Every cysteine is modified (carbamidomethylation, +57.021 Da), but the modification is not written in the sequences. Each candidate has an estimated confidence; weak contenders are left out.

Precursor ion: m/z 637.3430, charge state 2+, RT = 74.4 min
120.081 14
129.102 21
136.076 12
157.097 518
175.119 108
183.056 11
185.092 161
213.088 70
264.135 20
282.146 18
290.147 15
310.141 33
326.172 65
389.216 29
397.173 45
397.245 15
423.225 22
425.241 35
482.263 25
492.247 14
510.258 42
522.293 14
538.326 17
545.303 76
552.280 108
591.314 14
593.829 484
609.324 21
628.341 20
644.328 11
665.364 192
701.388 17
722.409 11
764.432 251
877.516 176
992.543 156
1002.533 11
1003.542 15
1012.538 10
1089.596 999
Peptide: SPPDIVLYVDR [confident, 99%]
Modified residues: none
Precursor error: +0.0 ppm
Bonds covered: 10 of 10
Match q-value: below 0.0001
Neutral mass: 1272.671 Da
Order not fixed by the main ion series: none
Labelled peaks: 136.076 imm Y, 157.097 a2, 175.119 y1, 185.092 b2, 213.088 internal-PD, 264.135 b3-H2O, 282.146 b3, 290.147 y2, 310.141 internal-PPD, 326.172 internal-PDI, 389.216 y3, 397.173 b4, 423.225 internal-PPDI, 425.241 internal-PDIV, 482.263 a5, 492.247 b5-H2O, 510.258 b5, 522.293 internal-PPDIV, 538.326 internal-PDIVL, 545.303 y9(2+), 552.280 y4, 591.314 b6-H2O, 593.829 y10(2+), 609.324 b6, 628.341 prec-H2O(2+), 665.364 y5, 701.388 internal-PDIVLY, 722.409 b7, 764.432 y6, 877.516 y7, 992.543 y8, 1089.596 y9

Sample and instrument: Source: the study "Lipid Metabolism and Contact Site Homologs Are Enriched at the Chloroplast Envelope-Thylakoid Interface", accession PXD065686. The analysed material came from Lathyrus oleraceus. Sample details: material: chloroplast membrane fraction; extract: sucrose gradient membrane fraction, in-gel tryptic digest. enzyme=trypsin. The instrument was Orbitrap Eclipse.